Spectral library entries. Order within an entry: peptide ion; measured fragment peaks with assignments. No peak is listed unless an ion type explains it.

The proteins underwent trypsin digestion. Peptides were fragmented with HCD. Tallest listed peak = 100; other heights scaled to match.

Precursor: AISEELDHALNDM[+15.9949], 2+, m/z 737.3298
157.134 <100.00> = a2
166.054 <39.01> = y1
185.129 <35.42> = b2
1289.547 <31.64> = y11
281.082 <30.52> = y2
966.464 <21.31> = b9
217.083 <20.58> = y2-CH4SO
895.427 <19.81> = b8
1079.547 <17.97> = b10
395.125 <14.22> = y3
944.425 <11.82> = y8
1193.595 <11.10> = b11
1225.548 <10.33> = y11-CH4SO
1009.473 <10.27> = y9-CH4SO
346.125 <9.33> = SEE internal
1073.464 <9.09> = y9
272.162 <8.14> = b3
831.339 <7.68> = y7
1308.627 <7.64> = b12
716.311 <7.17> = y6
437.219 <6.24> = LDHA internal
530.254 <5.75> = b5
1202.510 <5.41> = y10
1271.522 <4.77> = y11-H2O
110.072 <4.76> = imm H
324.133 <4.15> = DHA internal
383.195 <3.82> = b4-H2O
767.336 <3.56> = y7-CH4SO
401.204 <3.31> = b4
230.079 <3.26> = ND internal
636.279 <2.90> = y11-H2O^2
948.441 <2.77> = b9-H2O
652.315 <2.47> = y6-CH4SO
102.055 <1.74> = imm E
Match probability: 0.99

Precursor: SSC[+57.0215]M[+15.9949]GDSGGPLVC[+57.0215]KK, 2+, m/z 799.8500
767.855 <100.00> = precursor-CH4SO^2
435.239 <63.25> = y3
945.523 <56.69> = y9
1117.572 <48.06> = y11
712.822 <31.13> = y13^2
133.043 <27.49> = imm C(cam)
680.827 <23.81> = y13-CH4SO^2
534.306 <20.14> = y4
858.481 <20.06> = y8
317.093 <19.08> = b3-H2O
1060.564 <17.14> = y10
1264.595 <16.93> = y12
744.445 <15.88> = y6
790.851 <15.59> = precursor-H2O^2
129.102 <14.83> = y1-H2O
289.133 <14.71> = C[+57.0215]K internal
1200.608 <13.54> = y12-CH4SO
335.101 <12.70> = b3
801.469 <12.47> = y7
704.312 <11.80> = y13-NH3^2
275.207 <11.67> = y2
147.113 <10.82> = y1
654.181 <10.09> = b6
308.072 <8.51> = C[+57.0215]M[+15.9949] internal
632.809 <8.07> = y12^2
590.190 <6.36> = b6-CH4SO
Match probability: 0.99